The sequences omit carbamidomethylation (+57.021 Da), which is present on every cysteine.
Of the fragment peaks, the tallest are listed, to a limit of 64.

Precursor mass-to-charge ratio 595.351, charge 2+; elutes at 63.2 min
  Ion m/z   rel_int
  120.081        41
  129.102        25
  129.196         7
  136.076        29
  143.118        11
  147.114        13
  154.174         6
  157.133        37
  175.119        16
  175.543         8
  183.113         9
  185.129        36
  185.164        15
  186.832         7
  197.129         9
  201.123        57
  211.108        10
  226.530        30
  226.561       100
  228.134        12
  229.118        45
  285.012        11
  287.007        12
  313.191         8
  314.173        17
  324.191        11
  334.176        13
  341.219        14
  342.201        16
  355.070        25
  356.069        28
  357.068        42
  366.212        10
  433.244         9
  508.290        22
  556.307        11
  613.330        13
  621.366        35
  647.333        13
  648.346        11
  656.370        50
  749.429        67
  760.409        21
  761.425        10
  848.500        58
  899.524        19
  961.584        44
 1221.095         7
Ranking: {"EVIVQIVYAR": "99%"}
PTMs: none
Bonds covered: 6 of 9
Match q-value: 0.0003
From protein: Large ribosomal subunit protein uL18 C-terminal eukaryotes domain-containing protein (FOMPIDRAFT_1022326, S8EHU1)
Annotated peaks: {"136.08": "Y immonium", "175.12": "y1", "201.12": "a2", "211.11": "b2-H2O", "229.12": "b2", "324.19": "b3-H2O", "334.18": "int(VYA)", "341.22": "int(IVQ)", "342.20": "b3", "508.29": "y4", "621.37": "y5", "749.43": "y6", "848.50": "y7", "961.58": "y8"}

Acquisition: This sample is of Fomitopsis pinicola origin. The protease used was trypsin. Spectrometer: Orbitrap Exploris 480.